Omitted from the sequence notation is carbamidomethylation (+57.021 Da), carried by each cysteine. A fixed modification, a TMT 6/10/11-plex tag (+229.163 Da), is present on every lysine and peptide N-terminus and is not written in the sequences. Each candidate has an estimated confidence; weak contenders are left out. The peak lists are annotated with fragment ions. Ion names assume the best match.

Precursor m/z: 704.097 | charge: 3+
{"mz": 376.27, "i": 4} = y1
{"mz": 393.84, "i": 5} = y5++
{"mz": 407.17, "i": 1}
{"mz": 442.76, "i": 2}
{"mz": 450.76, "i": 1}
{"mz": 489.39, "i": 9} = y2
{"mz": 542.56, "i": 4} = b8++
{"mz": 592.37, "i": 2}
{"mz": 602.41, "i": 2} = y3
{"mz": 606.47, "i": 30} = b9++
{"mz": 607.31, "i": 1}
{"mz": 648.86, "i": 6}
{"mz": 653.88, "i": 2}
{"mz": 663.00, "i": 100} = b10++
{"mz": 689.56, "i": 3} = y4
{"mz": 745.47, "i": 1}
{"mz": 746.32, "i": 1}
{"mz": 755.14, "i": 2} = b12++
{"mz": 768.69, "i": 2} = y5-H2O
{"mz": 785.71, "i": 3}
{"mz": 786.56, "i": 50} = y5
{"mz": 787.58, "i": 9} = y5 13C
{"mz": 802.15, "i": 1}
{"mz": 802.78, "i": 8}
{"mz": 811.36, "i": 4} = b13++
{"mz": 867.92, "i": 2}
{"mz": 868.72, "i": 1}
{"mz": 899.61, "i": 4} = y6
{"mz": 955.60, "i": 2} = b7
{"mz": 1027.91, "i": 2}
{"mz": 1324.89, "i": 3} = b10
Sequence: LLHGYAAQQLPSLLK
Confidence in the match: near certain
Other contenders: nothing close
Monoisotopic mass: 2109.2716 Da; Share of listed intensity explained: 87%; Cleavages seen: 8 of 14; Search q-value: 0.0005; Protein: DDB1- and CUL4-associated factor 12 (Dcaf12, Q8BGZ3); Residues: 66-80; Order taken from the database: L1-A7

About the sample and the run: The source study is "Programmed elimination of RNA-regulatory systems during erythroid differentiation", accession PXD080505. Organisms in this study: Homo sapiens and Mus musculus. The sample: material: sorted blood reticulocytes; method: TMT multiplexed, SPS-MS3 with FAIMS; fraction: BPRP fraction 11. Proteolysis was carried out with trypsin. Fragmentation was carried out by CID. Fragment masses are of low resolution, good to about 0.5 m/z.